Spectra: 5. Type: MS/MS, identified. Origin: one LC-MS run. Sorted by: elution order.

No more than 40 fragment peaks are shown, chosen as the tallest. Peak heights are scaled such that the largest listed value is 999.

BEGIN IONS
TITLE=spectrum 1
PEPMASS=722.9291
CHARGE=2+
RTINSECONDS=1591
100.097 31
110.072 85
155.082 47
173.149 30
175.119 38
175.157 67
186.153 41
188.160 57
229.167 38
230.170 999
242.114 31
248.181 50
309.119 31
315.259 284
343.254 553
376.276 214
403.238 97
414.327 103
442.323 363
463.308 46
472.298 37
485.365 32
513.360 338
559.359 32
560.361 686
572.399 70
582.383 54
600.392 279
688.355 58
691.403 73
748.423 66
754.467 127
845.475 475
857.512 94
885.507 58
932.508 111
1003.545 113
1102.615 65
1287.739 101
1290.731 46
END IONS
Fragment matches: 376.276 [y1 +K(tmt)], 463.308 [y2 +S], 560.361 [y3 +P], 691.403 [y4 +M], 748.423 [y5 +G], 845.475 [y6 +P], 932.508 [y7 +S], 1003.545 [y8 +A], 1102.615 [y9 +V], 343.254 [b1 +(tmt)-L], 442.323 [b2 +V], 513.360 [b3 +A], 600.392 [b4 +S], 754.467 [b6 +PG], 885.507 [b7 +M], 582.383 [b4-H2O], 315.259 [a1], 414.327 [a2], 485.365 [a3], 572.399 [a4], 857.512 [a7], 155.082 [PG internal], 242.114 [SPG internal], 230.170 [intact tag]
ID: (tmt)-LVASPGMPSK(tmt)
Assignment confidence: 0.99

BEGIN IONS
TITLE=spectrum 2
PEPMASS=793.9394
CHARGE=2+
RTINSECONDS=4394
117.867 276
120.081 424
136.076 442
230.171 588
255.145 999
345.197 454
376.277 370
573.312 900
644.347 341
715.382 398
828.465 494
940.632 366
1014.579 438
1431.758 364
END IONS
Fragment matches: 1014.579 [y10], 345.197 [b1 +(tmt)-D], 573.312 [b3 +LD], 644.347 [b4 +A], 715.382 [b5 +A], 828.465 [b6 +I], 255.145 [y2-NH3], 230.171 [intact tag]
ID: (tmt)-DLDAAILVGSMPR
Assignment confidence: 0.90

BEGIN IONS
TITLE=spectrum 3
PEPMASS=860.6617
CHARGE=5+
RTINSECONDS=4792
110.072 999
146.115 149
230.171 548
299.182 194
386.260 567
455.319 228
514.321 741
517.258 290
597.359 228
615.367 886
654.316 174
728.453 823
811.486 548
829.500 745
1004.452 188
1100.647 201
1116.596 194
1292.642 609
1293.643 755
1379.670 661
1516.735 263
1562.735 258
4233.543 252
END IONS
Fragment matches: 517.258 [y4], 654.316 [y5 +H], 1292.642 [y11], 1379.670 [y12 +S], 1516.735 [y13 +H], 386.260 [b2 +(tmt)-VG], 514.321 [b3 +Q], 615.367 [b4 +T], 728.453 [b5 +L], 829.500 [b6 +T], 1100.647 [b9 +ITG], 597.359 [b4-H2O], 811.486 [b6-H2O], 455.319 [PK(tmt) internal], 110.072 [H immonium], 230.171 [intact tag], 1293.643 [y11 iso1]
ID: (tmt)-VGQTLTITGVPK(tmt)PDSTNFAINIGHSPEDIALHMNPR
Assignment confidence: 0.90

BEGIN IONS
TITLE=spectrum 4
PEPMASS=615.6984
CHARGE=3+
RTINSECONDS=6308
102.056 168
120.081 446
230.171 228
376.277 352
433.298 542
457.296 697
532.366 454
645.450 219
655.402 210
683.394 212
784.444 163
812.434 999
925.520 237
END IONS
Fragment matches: 376.277 [y1 +K(tmt)], 433.298 [y2 +G], 532.366 [y3 +V], 645.450 [y4 +L], 457.296 [b3 +(tmt)-GVA], 683.394 [b5 +PE], 812.434 [b6 +E], 925.520 [b7 +I], 655.402 [a5], 784.444 [a6], 102.056 [E immonium], 120.081 [F immonium], 230.171 [intact tag]
ID: (tmt)-GVAPEEIFQLVGK(tmt)
Assignment confidence: 0.99

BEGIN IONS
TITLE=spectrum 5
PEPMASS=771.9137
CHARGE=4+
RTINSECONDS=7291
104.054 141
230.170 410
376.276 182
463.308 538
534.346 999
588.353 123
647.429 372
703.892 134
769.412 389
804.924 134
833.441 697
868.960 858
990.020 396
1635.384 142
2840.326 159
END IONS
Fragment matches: 376.276 [y1 +K(tmt)], 463.308 [y2 +S], 534.346 [y3 +A], 647.429 [y4 +I], 703.892 [b8++], 769.412 [b9++ +M], 804.924 [b10++ +A], 833.441 [b11++ +G], 868.960 [b12++ +A], 990.020 [b14++ +LE], 588.353 [K(tmt)ET internal], 104.054 [M immonium], 230.170 [intact tag]
ID: (tmt)-VFPDK(tmt)ETMMAGALEMAQEIASK(tmt)
Assignment confidence: 0.90

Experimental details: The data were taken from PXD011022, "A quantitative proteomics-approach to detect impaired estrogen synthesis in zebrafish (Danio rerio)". The sample is from Danio rerio. The proteins were cleaved with trypsin. Acquisition instrument: Q Exactive.